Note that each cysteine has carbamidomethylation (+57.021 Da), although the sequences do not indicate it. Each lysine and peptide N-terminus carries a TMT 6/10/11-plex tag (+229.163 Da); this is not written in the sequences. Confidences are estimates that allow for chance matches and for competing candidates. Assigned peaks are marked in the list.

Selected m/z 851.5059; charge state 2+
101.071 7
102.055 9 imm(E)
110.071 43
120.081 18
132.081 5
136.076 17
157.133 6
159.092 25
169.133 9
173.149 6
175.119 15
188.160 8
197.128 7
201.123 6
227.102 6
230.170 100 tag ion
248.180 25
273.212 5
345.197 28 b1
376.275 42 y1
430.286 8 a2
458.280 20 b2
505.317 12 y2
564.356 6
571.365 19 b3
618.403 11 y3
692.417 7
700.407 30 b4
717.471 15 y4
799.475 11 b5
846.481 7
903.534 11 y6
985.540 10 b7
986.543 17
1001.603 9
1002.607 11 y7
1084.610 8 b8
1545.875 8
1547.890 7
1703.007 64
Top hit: DLLEVADVLEK
Posterior probability: 0.99
PTMs: only the fixed ones
Calculated monoisotopic mass: 1700.9966 Da
Error: +0.4 ppm
Matched intensity: 51%
Measured neutral mass: 1700.997 Da
Stretches of unproven order: A6-D7

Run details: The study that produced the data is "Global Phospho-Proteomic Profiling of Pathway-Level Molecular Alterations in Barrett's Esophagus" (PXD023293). In terms of species, the sample is from Homo sapiens. The proteins had been digested by trypsin. Mass spectrometer: Q Exactive HF-X. Fragment m/z values are singly charged equivalents where a charge could be assigned, and as recorded otherwise.